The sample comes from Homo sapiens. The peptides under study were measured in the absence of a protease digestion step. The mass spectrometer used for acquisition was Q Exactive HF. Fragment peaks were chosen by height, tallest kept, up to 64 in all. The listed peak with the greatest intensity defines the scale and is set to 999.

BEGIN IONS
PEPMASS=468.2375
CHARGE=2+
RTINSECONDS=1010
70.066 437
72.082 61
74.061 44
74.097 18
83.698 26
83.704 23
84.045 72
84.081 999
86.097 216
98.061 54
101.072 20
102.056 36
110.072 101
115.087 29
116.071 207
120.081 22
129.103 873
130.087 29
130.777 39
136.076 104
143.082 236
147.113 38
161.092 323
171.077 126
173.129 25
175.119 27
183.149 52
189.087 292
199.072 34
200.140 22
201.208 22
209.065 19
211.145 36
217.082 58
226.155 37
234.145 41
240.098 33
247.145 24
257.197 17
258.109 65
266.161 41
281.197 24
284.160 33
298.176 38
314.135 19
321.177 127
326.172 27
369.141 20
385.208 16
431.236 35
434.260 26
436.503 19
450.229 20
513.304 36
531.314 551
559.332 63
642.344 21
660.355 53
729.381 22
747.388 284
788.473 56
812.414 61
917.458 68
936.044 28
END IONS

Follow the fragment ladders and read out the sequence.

With a charge of 2+, the precursor at m/z 468.2375 amounts to 934.460 Da as a neutral molecule.

With water plus a proton (19.018) as the starting point, the y ladder from the C-terminus reads:
y1 147.113: +128.095 = K
y2 234.145: +87.032 = S
y3 321.177: +87.032 = S
y4 434.260: +113.083 = L/I
y5 531.314: +97.054 = P
y6 660.355: +129.041 = E
y7 747.388: +87.033 = S
Subtracting the last y ion from MH+: 188.08 = maybe G + M, or S + T; order not shown

Putting the steps together: {188.08}SEPLSSK. This is not a full sequence. L stands for leucine or isoleucine, which have the same mass.

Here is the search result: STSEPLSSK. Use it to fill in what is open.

ST accounts for the 188.08 gap (calc. 188.080).
Its calculated mass is 934.461 Da, and the precursor gives 934.460.

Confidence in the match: near certain, 99%
Labelled peaks:
70.066 immonium P
74.061 immonium T
84.045 immonium E-H2O
84.081 immonium K-NH3
86.097 immonium L/I
102.056 immonium E
129.103 y_1-H2O
130.087 y_1-NH3
147.113 y_1
161.092 a_2
171.077 b_2-H2O
183.149 internal PL-CO
189.087 b_2
199.072 internal SE-H2O
211.145 internal PL
217.082 internal SE
234.145 y_2
258.109 b_3-H2O
266.161 y_5++
298.176 internal PLS
314.135 internal SEP
321.177 y_3
385.208 internal PLSS
434.260 y_4
513.304 y_5-H2O
531.314 y_5
642.344 y_6-H2O
660.355 y_6
729.381 y_7-H2O
747.388 y_7